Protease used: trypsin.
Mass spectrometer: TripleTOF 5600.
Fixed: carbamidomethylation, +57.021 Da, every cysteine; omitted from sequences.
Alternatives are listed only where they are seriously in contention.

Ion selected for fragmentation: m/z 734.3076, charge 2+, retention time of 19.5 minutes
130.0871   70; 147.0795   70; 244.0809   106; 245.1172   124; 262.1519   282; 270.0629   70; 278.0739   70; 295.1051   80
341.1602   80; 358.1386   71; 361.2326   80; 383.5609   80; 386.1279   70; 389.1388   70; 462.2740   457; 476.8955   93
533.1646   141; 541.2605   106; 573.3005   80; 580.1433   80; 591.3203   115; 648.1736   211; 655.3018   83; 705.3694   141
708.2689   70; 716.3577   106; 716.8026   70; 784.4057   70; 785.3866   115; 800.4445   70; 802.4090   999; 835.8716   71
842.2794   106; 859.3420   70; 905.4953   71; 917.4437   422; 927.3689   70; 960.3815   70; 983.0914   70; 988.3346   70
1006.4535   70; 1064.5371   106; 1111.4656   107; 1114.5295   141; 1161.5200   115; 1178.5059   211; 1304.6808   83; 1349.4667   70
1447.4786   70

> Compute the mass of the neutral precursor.
1466.601 Da [(m/z − 1.00728) × 2].

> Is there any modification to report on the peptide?
Yes, it carries oxidation on M4.

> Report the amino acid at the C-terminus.
That is arginine (R).

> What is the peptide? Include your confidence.
ECNM[+15.9949]DPNETVSR
Probability correct: 99%

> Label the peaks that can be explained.
y2 = 262.1519, y4 = 462.2740, y5-H2O = 573.3005, y5 = 591.3203, b5-H2O = 648.1736, y6 = 705.3694, y7-H2O = 784.4057, y7-NH3 = 785.3866, y7 = 802.4090, y8 = 917.4437, b8-H2O = 988.3346, y10 = 1178.5059

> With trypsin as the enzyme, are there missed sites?
It has none.